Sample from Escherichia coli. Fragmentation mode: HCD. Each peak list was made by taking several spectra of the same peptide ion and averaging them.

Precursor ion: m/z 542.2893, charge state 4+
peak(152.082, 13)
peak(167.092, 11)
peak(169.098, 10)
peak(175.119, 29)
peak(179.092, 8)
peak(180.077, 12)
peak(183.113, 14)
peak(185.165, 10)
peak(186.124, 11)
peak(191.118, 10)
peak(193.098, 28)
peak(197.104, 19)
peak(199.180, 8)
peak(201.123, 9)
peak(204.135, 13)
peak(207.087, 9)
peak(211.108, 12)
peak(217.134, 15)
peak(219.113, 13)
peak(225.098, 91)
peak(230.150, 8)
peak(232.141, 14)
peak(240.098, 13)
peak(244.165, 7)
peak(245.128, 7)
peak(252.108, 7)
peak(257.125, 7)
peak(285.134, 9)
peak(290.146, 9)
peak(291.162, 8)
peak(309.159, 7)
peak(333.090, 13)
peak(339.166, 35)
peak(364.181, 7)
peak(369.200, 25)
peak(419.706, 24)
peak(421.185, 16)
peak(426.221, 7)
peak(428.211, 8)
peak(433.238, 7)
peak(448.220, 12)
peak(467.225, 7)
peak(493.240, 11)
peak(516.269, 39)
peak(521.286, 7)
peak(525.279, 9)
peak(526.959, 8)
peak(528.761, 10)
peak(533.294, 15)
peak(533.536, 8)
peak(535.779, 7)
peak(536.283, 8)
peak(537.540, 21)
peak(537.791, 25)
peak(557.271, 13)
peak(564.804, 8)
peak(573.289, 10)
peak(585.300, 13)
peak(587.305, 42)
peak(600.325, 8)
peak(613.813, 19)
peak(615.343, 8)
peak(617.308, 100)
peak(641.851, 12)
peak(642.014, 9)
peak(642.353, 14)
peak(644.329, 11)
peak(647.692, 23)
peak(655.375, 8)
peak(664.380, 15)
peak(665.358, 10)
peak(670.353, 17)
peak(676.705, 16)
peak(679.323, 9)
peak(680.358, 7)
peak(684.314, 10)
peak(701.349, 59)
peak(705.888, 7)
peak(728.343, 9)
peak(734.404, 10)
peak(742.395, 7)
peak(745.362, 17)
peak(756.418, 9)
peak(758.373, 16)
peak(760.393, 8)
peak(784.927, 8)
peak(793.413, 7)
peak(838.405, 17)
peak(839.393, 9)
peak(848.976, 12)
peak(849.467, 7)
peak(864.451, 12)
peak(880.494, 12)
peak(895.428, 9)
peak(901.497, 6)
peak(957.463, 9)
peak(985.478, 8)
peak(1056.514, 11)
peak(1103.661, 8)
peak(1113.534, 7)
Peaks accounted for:
175.119: y1
232.141: y2
369.200: y3
516.269: y4
587.305: y5
701.349: y6
838.405: y7
419.706: y7++
985.478: y8
493.240: y8++
1056.514: y9
528.761: y9++
585.300: y10++
641.851: y11++
705.888: y12++
756.418: y13++
849.467: y14++
225.098: b2
219.113: b5+++
207.087: b2-H2O
197.104: a2
537.791: precursor-H2O++++
642.353: y11++ 13C
Likeliest peptide: HSPFK[+58.0055]TKIIAFHNAFHGR - 99%
Modified residues: carboxymethylation on K5; Formula: C101H148N30O24; Monoisotopic mass: 2165.1283 Da; Cleavages seen: 15 of 17; Protein match: Acetylornithine/succinyldiaminopimelate aminotransferase (argD, P18335); Taxon: Escherichia coli